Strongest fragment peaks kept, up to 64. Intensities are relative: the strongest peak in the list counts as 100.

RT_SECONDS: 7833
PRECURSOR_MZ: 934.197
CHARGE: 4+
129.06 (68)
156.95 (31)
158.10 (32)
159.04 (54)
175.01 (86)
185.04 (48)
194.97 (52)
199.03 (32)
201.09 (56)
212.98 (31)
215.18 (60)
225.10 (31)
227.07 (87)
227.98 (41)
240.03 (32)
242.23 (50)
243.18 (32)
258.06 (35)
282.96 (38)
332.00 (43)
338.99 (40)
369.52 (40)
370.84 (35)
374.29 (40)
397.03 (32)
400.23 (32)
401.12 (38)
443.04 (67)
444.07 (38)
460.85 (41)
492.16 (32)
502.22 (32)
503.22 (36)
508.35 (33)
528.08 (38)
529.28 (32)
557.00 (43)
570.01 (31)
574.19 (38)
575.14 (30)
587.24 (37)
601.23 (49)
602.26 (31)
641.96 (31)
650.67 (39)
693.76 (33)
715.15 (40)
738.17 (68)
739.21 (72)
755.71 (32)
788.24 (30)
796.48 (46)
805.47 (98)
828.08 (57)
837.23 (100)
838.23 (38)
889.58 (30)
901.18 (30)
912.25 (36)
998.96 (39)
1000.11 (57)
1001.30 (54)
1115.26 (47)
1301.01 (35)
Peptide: ETDDLEQWISEKELVASSPEM(ox)GQDFDHVTLLR (confidence 0.90)
Modified residues: oxidation on M21
Theoretical neutral mass: 3732.7465 Da
Explained intensity: 15%
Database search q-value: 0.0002
Organism: Homo sapiens
Measured neutral mass: 3732.759 Da
Peak identities:
imm(W): 159.04
y1: 175.01
y3: 401.12
b4: 460.85
y4: 502.22
y5: 601.23
y6: 738.17
y9: 1115.26

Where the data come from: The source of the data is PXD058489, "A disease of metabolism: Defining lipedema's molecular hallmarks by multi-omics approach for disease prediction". Sample: Homo sapiens. Conditions of this sample: run type: fraction series; material: subcutaneous adipose tissue; fraction: gel slice 1. The enzyme used for digestion was trypsin. Instrument | Orbitrap Fusion Lumos. Expect fragment mass errors of up to 0.5 m/z.